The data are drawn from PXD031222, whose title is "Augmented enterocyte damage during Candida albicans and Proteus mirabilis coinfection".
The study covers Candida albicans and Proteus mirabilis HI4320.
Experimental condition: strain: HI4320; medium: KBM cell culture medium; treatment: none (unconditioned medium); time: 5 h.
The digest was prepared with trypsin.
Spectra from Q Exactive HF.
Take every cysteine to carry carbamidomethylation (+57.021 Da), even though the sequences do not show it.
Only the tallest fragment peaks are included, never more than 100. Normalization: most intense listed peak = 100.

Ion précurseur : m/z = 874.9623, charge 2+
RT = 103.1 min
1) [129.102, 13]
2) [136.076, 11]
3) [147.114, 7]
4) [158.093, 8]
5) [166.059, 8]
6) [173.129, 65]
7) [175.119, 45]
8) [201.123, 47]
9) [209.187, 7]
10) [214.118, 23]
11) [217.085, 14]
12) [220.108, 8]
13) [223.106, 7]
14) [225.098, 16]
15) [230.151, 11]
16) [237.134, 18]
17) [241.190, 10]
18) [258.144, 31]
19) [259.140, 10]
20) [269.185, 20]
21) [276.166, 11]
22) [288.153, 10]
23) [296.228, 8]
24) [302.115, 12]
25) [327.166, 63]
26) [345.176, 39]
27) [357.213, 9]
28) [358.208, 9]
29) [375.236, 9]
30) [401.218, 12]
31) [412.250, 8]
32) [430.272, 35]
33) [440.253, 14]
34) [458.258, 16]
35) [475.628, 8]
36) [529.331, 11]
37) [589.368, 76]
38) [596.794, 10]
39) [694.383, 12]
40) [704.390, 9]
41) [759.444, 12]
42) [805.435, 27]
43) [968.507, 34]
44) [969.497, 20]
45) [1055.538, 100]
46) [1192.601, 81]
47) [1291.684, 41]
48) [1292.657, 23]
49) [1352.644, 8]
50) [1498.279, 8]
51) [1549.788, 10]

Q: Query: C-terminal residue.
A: Arginine (R).

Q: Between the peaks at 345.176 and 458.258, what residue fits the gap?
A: The spacing of 113.082 matches leucine or isoleucine (L/I), whose residue mass is 113.084.

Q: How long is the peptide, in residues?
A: It contains 16 residues.

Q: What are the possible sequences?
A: SLSGIVHSYTDTLVTR, probability 99%

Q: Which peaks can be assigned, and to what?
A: 1055.538 y9; 1192.601 y10; 589.368 y5; 173.129 a2; 327.166 b4-H2O; 201.123 b2; 175.119 y1; 1291.684 y11; 345.176 b4; 968.507 y8; 258.144 int LSG; 805.435 y7; 237.134 int VH; 225.098 int HS; 458.258 b5; 440.253 b5-H2O; 694.383 b7; 276.166 y2; 136.076 imm. Y; 259.140 y2-NH3; 288.153 b3; 596.794 y10 2+; 375.236 y3; 704.390 y6; 357.213 int SGIV; 358.208 y3-NH3; 158.093 y1-NH3

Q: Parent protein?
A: Flavin prenyltransferase UbiX (ubiX, B4EZF0, Proteus mirabilis), residues 91 to 106.

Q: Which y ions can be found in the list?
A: y1, y2, y3, y5, y6, y7, y8, y9, y10 and y11.

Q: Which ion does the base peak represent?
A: The peak at m/z 1055.538 is y9: the last 9 residues (SYTDTLVTR), charge 1+.